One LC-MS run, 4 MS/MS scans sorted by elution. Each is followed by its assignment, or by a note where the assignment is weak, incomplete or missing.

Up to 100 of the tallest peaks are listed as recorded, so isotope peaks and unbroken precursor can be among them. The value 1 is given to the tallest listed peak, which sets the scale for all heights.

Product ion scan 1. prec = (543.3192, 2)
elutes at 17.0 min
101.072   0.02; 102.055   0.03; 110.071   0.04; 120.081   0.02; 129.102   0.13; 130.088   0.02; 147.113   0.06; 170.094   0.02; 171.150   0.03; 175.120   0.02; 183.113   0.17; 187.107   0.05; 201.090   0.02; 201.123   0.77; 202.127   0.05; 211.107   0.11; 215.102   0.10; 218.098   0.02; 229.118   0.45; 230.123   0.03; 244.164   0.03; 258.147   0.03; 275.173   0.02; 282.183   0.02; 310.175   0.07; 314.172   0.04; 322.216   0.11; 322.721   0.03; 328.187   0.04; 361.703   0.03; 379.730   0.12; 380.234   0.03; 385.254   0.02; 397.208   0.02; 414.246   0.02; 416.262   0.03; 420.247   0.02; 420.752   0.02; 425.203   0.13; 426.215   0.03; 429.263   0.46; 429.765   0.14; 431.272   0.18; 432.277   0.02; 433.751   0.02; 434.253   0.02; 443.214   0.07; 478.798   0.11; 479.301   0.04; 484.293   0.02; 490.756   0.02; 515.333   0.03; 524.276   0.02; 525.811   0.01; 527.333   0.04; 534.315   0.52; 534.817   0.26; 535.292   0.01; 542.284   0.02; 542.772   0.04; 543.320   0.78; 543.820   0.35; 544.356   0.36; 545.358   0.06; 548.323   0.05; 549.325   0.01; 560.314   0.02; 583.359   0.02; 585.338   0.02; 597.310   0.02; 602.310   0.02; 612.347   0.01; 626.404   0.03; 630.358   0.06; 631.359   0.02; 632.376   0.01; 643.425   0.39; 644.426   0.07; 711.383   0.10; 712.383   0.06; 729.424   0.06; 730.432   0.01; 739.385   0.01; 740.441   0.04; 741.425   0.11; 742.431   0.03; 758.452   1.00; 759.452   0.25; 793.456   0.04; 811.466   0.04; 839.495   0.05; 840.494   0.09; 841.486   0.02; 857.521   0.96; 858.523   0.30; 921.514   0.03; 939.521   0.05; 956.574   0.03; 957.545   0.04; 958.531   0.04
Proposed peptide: EVVDVLRQK (99%)
Order not fixed by the main ion series: V5-L6
Peaks accounted for: 758.452 = y6; 857.521 = y7; 543.320 = prec^2+; 201.123 = a2; 534.315 = prec-H2O^2+; 429.263 = y7^2+; 229.118 = b2; 643.425 = y5; 543.820 = prec^2+ 13C; 858.523 = y7 13C; 534.817 = prec-H2O^2+ 13C; 759.452 = y6 13C; 431.272 = y3; 429.765 = y7^2+ 13C; 129.102 = y1-H2O; 425.203 = b4-H2O; 379.730 = y6^2+; 322.216 = y5^2+; 478.798 = y8^2+; 741.425 = y6-NH3; 211.107 = b2-H2O; 215.102 = int VD; 840.494 = y7-NH3; 644.426 = y5 13C; 443.214 = b4; 310.175 = b3-H2O; 147.113 = y1; 187.107 = int VD-CO; 939.521 = b8; 202.127 = a2 13C; 314.172 = int VVD; 527.333 = y4-NH3; 740.441 = y6-H2O; 479.301 = y8^2+ 13C; 328.187 = b3; 811.466 = b7; 793.456 = b7-H2O; 102.055 = a1; 626.404 = y5-NH3; 322.721 = y5^2+ 13C; 380.234 = y6^2+ 13C; 921.514 = b8-H2O; 258.147 = y2-NH3; 230.123 = b2 13C; 742.431 = y6-NH3 13C; 414.246 = y3-NH3; 130.088 = y1-NH3; 275.173 = y2; 420.752 = y7-NH3^2+; 432.277 = y3 13C; 524.276 = b5-H2O; 101.072 = Q immonium

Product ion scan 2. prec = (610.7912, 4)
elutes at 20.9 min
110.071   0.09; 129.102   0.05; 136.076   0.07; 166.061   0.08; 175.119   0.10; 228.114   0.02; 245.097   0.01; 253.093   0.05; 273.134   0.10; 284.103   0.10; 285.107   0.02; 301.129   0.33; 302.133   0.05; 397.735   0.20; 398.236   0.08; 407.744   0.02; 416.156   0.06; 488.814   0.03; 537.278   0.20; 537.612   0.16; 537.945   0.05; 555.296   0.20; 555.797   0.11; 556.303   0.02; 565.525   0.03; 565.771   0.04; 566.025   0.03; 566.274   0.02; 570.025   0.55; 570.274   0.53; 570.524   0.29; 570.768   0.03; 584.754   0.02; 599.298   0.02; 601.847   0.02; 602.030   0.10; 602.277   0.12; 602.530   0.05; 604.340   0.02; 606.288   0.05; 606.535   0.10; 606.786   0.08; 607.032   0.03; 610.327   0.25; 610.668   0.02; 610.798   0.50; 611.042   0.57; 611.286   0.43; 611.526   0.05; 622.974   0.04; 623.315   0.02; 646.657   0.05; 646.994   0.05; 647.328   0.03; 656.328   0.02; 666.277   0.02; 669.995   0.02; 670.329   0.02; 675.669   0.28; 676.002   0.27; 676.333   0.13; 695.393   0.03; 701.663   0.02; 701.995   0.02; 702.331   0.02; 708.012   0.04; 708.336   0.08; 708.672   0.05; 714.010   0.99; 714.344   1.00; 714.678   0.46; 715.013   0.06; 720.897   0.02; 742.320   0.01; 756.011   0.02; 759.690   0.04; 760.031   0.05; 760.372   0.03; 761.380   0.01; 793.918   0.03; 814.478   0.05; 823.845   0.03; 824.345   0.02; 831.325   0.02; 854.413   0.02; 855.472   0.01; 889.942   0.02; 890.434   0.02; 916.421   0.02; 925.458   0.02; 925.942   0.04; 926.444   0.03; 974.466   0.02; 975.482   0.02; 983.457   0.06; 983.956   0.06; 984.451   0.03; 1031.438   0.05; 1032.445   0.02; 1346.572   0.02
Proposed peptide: YHDSAAADAARSDWETRFSKR (99%)
Order not fixed by the main ion series: A7-D8, A9-R11, S12-D13, W14-E15, T16-K20
Peaks accounted for: 714.344 = y19^3+ 13C; 714.010 = y19^3+; 570.025 = y20^4+; 570.274 = y20^4+ 13C; 714.678 = y19^3+ 13C2; 301.129 = b2; 570.524 = y20^4+ 13C2; 675.669 = y18^3+; 676.002 = y18^3+ 13C; 397.735 = y6^2+; 555.296 = y8^2+; 537.278 = y13^3+; 537.612 = y13^3+ 13C; 676.333 = y18^3+ 13C2; 555.797 = y8^2+ 13C; 175.119 = y1; 606.535 = prec-NH3^4+; 273.134 = a2; 110.071 = H immonium; 606.786 = prec-NH3^4+ 13C; 398.236 = y6^2+ 13C; 136.076 = Y immonium; 715.013 = y19^3+ 13C3; 416.156 = b3; 646.657 = y17^3+; 302.133 = b2 13C; 646.994 = y17^3+ 13C; 606.288 = prec-H2O^4+; 760.031 = y20^3+ 13C; 537.945 = y13^3+ 13C2; 253.093 = int HD; 759.690 = y20^3+; 622.974 = y16^3+; 607.032 = prec-NH3^4+ 13C2; 823.845 = b15^2+; 647.328 = y17^3+ 13C2; 760.372 = y20^3+ 13C2; 666.277 = b13^2+; 756.011 = b20^3+; 831.325 = b8; 599.298 = y15^3+; 824.345 = b15^2+ 13C; 556.303 = y8^2+ 13C2; 925.458 = y16-NH3^2+; 656.328 = y10^2+; 854.413 = y14-NH3^2+

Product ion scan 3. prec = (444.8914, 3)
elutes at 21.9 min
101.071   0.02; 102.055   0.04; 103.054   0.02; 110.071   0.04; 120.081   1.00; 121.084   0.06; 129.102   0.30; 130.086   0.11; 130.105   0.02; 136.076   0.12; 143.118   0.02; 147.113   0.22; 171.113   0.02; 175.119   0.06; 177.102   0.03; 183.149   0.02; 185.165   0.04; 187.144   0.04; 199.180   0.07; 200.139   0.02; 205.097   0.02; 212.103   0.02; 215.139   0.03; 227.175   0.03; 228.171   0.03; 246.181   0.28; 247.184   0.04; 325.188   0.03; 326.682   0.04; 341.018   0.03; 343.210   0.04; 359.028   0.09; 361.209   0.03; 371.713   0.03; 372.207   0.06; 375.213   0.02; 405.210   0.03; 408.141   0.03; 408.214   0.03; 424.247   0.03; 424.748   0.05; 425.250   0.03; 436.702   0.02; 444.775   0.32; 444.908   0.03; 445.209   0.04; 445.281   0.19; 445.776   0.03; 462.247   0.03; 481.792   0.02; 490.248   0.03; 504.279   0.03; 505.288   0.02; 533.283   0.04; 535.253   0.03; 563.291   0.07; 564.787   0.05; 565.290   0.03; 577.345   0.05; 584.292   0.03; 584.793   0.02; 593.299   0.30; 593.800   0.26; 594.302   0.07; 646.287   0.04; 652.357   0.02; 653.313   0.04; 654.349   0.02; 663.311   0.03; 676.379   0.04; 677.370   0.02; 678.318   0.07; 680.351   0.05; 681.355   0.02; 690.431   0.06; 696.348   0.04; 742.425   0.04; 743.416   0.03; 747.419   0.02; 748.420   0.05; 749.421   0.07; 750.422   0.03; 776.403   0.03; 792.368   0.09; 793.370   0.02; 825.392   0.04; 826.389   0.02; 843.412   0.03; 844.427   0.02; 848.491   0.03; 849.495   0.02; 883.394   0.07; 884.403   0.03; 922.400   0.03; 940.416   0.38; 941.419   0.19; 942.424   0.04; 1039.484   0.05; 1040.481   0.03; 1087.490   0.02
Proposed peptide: FGTRFAYEDVK (99%)
Order not fixed by the main ion series: T3-R4, F5-A6
Peaks accounted for: 120.081 = F immonium; 593.299 = y10^2+; 129.102 = y1-H2O; 246.181 = y2; 593.800 = y10^2+ 13C; 147.113 = y1; 136.076 = Y immonium; 130.086 = y1-NH3; 594.302 = y10^2+ 13C2; 121.084 = F immonium 13C; 680.351 = b6; 564.787 = y9^2+; 102.055 = E immonium; 653.313 = y5; 247.184 = y2 13C; 565.290 = y9^2+ 13C; 490.248 = y4; 584.292 = y10-H2O^2+; 843.412 = b7; 228.171 = y2-H2O; 408.141 = int YED; 361.209 = y3; 462.247 = b4; 177.102 = a2; 205.097 = b2; 584.793 = y10-H2O^2+ 13C; 681.355 = b6 13C; 130.105 = y1-H2O 13C; 375.213 = int RFA; 1087.490 = b9; 652.357 = a6

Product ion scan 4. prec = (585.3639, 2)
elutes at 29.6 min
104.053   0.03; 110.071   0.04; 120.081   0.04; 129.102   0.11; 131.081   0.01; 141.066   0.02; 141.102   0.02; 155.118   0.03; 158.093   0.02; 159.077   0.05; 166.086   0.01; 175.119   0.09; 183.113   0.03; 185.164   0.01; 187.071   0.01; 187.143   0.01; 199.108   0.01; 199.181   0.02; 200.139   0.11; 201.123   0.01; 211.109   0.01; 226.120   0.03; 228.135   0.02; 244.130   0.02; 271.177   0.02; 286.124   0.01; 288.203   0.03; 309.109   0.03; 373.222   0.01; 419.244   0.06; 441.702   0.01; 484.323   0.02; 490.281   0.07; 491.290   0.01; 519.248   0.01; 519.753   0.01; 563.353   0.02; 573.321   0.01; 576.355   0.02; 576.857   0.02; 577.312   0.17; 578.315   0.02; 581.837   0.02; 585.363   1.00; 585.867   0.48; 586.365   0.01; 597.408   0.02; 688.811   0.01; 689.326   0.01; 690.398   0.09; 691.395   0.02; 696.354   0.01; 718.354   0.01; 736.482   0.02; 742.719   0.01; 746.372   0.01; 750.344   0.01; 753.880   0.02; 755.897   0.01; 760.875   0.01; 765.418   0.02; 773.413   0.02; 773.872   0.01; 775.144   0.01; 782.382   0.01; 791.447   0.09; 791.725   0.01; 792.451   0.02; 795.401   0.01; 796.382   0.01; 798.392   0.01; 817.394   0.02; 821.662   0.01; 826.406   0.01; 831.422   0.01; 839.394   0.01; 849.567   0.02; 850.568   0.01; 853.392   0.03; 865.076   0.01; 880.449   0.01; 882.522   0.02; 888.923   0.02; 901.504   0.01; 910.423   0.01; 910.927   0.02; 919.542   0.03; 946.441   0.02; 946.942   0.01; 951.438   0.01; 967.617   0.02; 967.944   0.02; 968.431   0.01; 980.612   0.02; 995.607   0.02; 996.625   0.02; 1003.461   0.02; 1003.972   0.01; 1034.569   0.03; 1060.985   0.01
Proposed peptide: ATMIRLPVLR (45%) or ATMLRLPVLR (45%)
I/L variants: identical fragment masses.
Peaks accounted for for the leading candidate: 585.363 = prec^2+; 585.867 = prec^2+ 13C; 175.119 = y1; 288.203 = y2; 104.053 = M immonium; 271.177 = y2-NH3; 882.522 = b8; 995.607 = b9; 484.323 = y4; 576.355 = prec-H2O^2+; 736.482 = y6-NH3; 849.567 = y7-NH3; 597.408 = y5; 980.612 = y8-NH3; 967.617 = a9; 158.093 = y1-NH3; 576.857 = prec-H2O^2+ 13C; 286.124 = b3-H2O; 850.568 = y7-NH3 13C; 573.321 = b5; 586.365 = prec^2+ 13C2

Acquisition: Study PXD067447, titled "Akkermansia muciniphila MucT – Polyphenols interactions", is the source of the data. The sample comes from Akkermansia muciniphila ATCC BAA-835. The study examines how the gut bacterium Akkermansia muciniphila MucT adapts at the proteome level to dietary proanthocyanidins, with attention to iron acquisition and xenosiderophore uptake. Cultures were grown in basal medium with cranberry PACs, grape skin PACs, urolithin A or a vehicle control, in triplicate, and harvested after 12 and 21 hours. Sample conditions: strain: MucT (ATCC BAA-835); material: cells; medium: basal medium; treatment: vehicle control; time: 21 h. Proteolysis: trypsin. Instrument and fragmentation method: Orbitrap Exploris 480, HCD.